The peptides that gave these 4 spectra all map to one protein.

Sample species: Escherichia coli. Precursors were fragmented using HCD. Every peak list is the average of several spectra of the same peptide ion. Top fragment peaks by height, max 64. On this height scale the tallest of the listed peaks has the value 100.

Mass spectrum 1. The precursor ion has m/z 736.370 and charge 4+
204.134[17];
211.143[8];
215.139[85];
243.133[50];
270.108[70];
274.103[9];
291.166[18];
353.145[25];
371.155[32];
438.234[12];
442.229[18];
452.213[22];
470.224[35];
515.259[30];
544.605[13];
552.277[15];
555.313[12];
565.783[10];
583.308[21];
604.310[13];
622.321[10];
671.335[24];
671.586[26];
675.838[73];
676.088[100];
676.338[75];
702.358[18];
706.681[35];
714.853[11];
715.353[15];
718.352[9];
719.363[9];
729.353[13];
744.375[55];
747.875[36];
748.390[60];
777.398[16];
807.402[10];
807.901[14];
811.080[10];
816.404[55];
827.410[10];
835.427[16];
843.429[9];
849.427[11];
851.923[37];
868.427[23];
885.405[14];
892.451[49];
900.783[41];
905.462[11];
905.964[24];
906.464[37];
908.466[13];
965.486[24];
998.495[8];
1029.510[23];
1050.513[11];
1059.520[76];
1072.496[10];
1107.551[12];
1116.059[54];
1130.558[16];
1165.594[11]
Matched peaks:
y2 +GK 204.134
y3 +S 291.166
y4 +F 438.234
y5 +N 552.277
y8 +SPV 835.427
y9 +G 892.451
y10 +H 1029.510
y10²⁺ 515.259
y11 +T 1130.558
y11²⁺ 565.783
y12²⁺ +L 622.321
y14²⁺ +GH 719.363
y15²⁺ +G 747.875
y16²⁺ +H 816.404
y16³⁺ 544.605
y17²⁺ +A 851.923
y18²⁺ +L 908.466
y19²⁺ +N 965.486
y21²⁺ +GM 1059.520
y21³⁺ 706.681
y22²⁺ +L 1116.059
y22³⁺ 744.375
y23²⁺ +V 1165.594
y23³⁺ 777.398
y24³⁺ +T 811.080
y25³⁺ +D 849.427
y26³⁺ +G 868.427
y27³⁺ +P 900.783
y27⁴⁺ 675.838
b2 +LE 243.133
y21-H2O²⁺ 1050.513
y22-NH3²⁺ 1107.551
a2 215.139
int(PGD) 270.108
int(GDT) 274.103
int(PGDT) 371.155
int(PGDTV) 470.224
int(PGDTVL) 583.308
y27⁴⁺ M+1 676.088
y27⁴⁺ M+2 676.338
Candidate sequences:
  LEPGDTVLGMNLAHGGHLTHGSPVNFSGK (high)

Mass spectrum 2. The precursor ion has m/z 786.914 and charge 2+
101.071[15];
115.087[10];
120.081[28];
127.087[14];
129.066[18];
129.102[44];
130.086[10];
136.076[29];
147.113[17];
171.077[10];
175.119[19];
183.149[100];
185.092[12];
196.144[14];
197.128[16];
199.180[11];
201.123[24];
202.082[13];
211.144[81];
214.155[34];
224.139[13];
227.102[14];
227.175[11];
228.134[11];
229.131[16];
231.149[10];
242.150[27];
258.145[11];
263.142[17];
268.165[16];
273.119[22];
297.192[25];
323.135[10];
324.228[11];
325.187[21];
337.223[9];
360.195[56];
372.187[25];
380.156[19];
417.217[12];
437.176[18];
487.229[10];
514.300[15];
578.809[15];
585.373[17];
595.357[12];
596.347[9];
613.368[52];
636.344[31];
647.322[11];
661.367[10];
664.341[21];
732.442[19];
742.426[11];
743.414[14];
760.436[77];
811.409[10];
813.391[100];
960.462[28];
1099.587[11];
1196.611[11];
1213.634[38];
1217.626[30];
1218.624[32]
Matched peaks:
y2 +LM 263.142
y3 +P 360.195
y4 +G 417.217
y9 813.391
y10 +F 960.462
b5 514.300
b6 +V 613.368
b7 +F 760.436
b11 1099.587
b12²⁺ +G 578.809
b13 +G 1213.634
b6-H2O 595.357
b6-NH3 596.347
b7-H2O 742.426
b7-NH3 743.414
b13-NH3 1196.611
a6 585.373
a7 732.442
int(SAV) 258.145
int(GPL) 268.165
int(NSA) 273.119
int(GGPL) 325.187
int(NSAV) 372.187
imm Q 101.071
imm F 120.081
Candidate sequences:
  KLNSAVFPGGQGGPLM (high)

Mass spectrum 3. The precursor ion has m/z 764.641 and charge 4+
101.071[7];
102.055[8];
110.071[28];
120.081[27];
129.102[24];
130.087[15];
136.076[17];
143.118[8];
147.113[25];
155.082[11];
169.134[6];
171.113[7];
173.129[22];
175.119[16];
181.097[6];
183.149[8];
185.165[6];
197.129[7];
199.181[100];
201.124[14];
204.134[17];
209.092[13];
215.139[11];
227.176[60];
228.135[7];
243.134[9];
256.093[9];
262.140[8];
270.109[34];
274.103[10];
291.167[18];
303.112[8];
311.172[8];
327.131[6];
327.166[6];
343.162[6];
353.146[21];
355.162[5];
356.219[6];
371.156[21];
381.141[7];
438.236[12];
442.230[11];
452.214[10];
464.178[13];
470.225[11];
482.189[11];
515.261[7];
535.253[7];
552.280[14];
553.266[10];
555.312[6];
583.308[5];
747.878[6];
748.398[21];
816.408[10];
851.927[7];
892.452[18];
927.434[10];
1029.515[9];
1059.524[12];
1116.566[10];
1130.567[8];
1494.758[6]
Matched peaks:
y1 +K 147.113
y2 +G 204.134
y3 +S 291.167
y4 +F 438.236
y5 +N 552.280
y7 +PV 748.398
y9 +GS 892.452
y10 +H 1029.515
y10²⁺ 515.261
y11 +T 1130.567
y15 1494.758
y15²⁺ 747.878
y16²⁺ +H 816.408
y17²⁺ +A 851.927
y21²⁺ 1059.524
b2 +LL 227.176
b3 +E 356.219
y1-H2O 129.102
y1-NH3 130.087
y5-NH3 535.253
a2 199.181
int(LG-CO) 143.118
int(PG) 155.082
int(PV-CO) 169.134
int(LG) 171.113
int(TV-CO) 173.129
int(PV) 197.129
int(TV) 201.124
int(LT) 215.139
int(NL) 228.135
int(LE) 243.134
int(GDT-H2O) 256.093
int(PGD) 270.109
int(GDT) 274.103
int(GMN) 303.112
int(PVN) 311.172
int(PGDT) 371.156
int(PGDTV) 470.225
int(PGDTVL) 583.308
imm E 102.055
imm H 110.071
imm F 120.081
Candidate sequences:
  LLEPGDTVLGMNLAHGGHLTHGSPVNFSGK (high)

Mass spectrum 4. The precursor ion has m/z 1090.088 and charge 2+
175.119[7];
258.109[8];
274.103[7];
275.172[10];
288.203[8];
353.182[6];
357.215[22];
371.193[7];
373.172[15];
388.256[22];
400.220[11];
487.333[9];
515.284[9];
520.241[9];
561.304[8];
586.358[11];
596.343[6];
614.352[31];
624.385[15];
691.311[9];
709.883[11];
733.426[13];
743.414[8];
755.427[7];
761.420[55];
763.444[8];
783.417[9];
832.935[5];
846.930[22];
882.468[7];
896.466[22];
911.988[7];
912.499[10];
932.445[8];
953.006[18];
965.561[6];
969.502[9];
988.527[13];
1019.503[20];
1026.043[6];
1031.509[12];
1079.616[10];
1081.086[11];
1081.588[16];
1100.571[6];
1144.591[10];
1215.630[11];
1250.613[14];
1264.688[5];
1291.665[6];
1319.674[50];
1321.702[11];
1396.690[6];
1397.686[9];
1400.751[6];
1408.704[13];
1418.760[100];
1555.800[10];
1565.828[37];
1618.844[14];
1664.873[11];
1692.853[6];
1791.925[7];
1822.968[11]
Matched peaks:
y3 +AGK 275.172
y4 +I 388.256
y6 +HV 624.385
y7 +M 755.427
y9 +PL 965.561
y13 1264.688
y14 +G 1321.702
y15 +P 1418.760
y15²⁺ 709.883
y16 +F 1565.828
y16²⁺ 783.417
y19 +SAV 1822.968
y19²⁺ 911.988
y20²⁺ +N[Deamidated] 969.502
y21²⁺ +L 1026.043
b3 +KLN[Deamidated] 357.215
b5 +SA 515.284
b6 +V 614.352
b7 +F 761.420
b11 1100.571
b16 1555.800
b17 +H 1692.853
b17²⁺ 846.930
b18 +V 1791.925
b18²⁺ 896.466
b19²⁺ +I 953.006
b20²⁺ +A 988.527
b6-H2O 596.343
b7-H2O 743.414
a6 586.358
a7 733.426
a17 1664.873
precursor-H2O²⁺ 1081.086
int(N[Deamidated]SA) 274.103
int(N[Deamidated]SAV) 373.172
y19²⁺ M+1 912.499
precursor-H2O²⁺ M+1 1081.588
Candidate sequences:
  KLN[Deamidated]SAVFPGGQGGPLMHVIAGK (high)

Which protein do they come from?
Serine hydroxymethyltransferase (glyA, P0A825).

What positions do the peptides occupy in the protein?
LLEPGDTVLGMNLAHGGHLTHGSPVNFSGK (109-138), LEPGDTVLGMNLAHGGHLTHGSPVNFSGK (110-138), KLNSAVFPGGQGGPLM (251-266), KLNSAVFPGGQGGPLMHVIAGK (251-272).

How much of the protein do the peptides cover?
covered=52; length=417 residues; coverage=12%